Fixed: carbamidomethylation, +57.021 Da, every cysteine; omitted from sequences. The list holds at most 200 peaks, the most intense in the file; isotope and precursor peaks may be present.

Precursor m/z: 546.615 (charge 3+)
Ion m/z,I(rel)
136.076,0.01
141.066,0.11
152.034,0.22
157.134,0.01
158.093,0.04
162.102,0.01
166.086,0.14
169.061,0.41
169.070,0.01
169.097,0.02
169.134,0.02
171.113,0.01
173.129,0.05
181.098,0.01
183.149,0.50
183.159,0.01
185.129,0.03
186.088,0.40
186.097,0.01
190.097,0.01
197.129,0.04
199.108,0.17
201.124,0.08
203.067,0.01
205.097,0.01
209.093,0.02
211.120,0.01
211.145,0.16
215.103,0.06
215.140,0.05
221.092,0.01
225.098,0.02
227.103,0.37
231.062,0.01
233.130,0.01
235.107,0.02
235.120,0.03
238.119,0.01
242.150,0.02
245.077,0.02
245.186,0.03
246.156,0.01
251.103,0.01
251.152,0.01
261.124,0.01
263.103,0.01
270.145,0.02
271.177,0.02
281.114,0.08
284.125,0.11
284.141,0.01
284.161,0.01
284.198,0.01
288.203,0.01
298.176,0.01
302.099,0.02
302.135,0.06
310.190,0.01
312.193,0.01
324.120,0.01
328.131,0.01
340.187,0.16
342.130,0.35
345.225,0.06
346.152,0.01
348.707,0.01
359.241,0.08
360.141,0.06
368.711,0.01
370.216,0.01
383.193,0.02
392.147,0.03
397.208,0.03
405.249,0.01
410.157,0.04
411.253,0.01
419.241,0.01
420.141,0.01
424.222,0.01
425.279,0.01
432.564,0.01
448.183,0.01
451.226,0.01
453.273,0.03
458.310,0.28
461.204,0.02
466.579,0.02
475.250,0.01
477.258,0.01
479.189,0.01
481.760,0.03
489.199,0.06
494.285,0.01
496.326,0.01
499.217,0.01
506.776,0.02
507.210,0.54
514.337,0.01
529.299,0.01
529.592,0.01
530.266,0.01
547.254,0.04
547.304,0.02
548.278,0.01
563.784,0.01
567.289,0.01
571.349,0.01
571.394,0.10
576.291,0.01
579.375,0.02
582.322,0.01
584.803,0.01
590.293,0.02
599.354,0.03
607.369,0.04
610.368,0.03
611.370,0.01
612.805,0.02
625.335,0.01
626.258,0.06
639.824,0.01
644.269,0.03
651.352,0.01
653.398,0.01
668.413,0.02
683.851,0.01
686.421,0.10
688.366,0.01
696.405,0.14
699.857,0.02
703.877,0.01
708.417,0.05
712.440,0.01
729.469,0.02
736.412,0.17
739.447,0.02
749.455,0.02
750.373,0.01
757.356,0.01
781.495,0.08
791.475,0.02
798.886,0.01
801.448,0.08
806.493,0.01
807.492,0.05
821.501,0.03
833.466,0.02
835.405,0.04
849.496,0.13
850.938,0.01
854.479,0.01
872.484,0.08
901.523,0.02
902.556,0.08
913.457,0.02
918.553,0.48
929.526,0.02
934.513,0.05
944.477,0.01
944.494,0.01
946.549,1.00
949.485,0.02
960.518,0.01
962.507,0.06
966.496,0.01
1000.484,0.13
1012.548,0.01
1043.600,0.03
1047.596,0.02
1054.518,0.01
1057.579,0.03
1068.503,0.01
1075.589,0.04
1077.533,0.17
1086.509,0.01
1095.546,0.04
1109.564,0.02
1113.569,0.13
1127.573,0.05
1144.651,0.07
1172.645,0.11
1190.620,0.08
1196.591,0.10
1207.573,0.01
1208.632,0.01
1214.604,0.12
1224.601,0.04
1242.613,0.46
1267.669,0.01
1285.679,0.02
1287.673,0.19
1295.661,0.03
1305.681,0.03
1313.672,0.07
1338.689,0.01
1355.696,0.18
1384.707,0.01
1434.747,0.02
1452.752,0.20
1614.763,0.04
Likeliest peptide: GQPIEISRLHPEDF
How sure: 99%
Alternative assignments: -
Backbone bonds with an ion: 12 of 13
From protein: Putative aminopeptidase W07G4.4 (lap-2, Q27245)
Position in protein: 423-436
Taxon: Caenorhabditis elegans
Order not shown by the fragments: G1-Q2
Labelled peaks: 166.086: y(1) | 281.114: y(2) | 410.157: y(3) | 507.210: y(4) | 644.269: y(5) | 757.356: y(6) | 913.457: y(7) | 1000.484: y(8) | 1113.569: y(9) | 1242.613: y(10) | 1355.696: y(11) | 1452.752: y(12) | 186.088: b(2) | 263.103: y(2)-18 | 392.147: y(3)-18 | 489.199: y(4)-18 | 626.258: y(5)-18 | 548.278: y(9)-18^2 | 1224.601: y(10)-18 | 612.805: y(10)-18^2 | 1434.747: y(12)-18 | 169.061: b(2)-17 | 158.093: a(2) | 324.120: int PED-18 | 340.187: int PIE | 342.130: int PED | 453.273: int PIEI | 479.189: int HPED | 494.285: int SRLH | 696.405: int PIEISR

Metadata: The sample was taken from Caenorhabditis elegans. Conditions of this sample: strain: syp-4::ha(ie29); gfp::cosa-1(meIs8); genotype: HA-tagged SYP-4, GFP-tagged COSA-1; material: meiotic nuclei from germline; time: young adult (48 hours after L1); medium: peptone-enriched nematode growth medium with E. coli OP50; treatment: bait: anti-HA antibody (SYP-4::HA); extract: anti-HA immunoprecipitation, in-gel digestion. The digestion used chymotrypsin.